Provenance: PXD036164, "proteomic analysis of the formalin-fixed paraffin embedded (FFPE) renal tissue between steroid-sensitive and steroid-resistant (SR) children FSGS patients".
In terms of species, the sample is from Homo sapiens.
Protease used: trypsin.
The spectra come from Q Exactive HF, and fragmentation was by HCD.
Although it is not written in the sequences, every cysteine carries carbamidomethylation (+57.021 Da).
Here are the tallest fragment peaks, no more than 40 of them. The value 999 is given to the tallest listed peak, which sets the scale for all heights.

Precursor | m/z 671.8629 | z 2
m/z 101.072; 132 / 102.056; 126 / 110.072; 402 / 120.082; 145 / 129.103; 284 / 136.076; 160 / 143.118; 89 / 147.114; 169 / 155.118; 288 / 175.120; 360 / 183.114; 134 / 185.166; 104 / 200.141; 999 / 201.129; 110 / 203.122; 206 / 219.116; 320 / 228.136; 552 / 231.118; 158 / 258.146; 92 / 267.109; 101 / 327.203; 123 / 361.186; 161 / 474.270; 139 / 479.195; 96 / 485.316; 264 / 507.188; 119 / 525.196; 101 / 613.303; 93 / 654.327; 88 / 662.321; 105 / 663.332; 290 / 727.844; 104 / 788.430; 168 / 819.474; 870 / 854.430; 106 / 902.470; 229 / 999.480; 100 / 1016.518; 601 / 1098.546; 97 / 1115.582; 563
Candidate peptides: {"NIVNNSNILGER": "99%"}
Chemical formula: C55H95N19O20
Precursor error: +8.3 ppm
Share of listed intensity explained: 45%
Backbone bonds with an ion: 7 of 11
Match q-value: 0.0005
Protein: Medium-chain acyl-CoA ligase ACSF2, mitochondrial (ACSF2, Q96CM8)
Residues: 279-290
Organism: Homo sapiens
Measured neutral mass: 1341.711 Da
Interpreted peaks:
m/z 101.072; 132 unknown / 102.056; 126 imm. E / 110.072; 402 unknown / 120.082; 145 unknown / 129.103; 284 unknown / 136.076; 160 unknown / 143.118; 89 unknown / 147.114; 169 unknown / 155.118; 288 unknown / 175.120; 360 y1 / 183.114; 134 unknown / 185.166; 104 unknown / 200.141; 999 a2 / 201.129; 110 unknown / 203.122; 206 unknown / 219.116; 320 unknown / 228.136; 552 b2 / 231.118; 158 unknown / 258.146; 92 unknown / 267.109; 101 unknown / 327.203; 123 b3 / 361.186; 161 y3 / 474.270; 139 y4 / 479.195; 96 unknown / 485.316; 264 unknown / 507.188; 119 unknown / 525.196; 101 unknown / 613.303; 93 unknown / 654.327; 88 unknown / 662.321; 105 unknown / 663.332; 290 unknown / 727.844; 104 unknown / 788.430; 168 y7 / 819.474; 870 unknown / 854.430; 106 unknown / 902.470; 229 y8 / 999.480; 100 y9-NH3 / 1016.518; 601 y9 / 1098.546; 97 y10-NH3 / 1115.582; 563 y10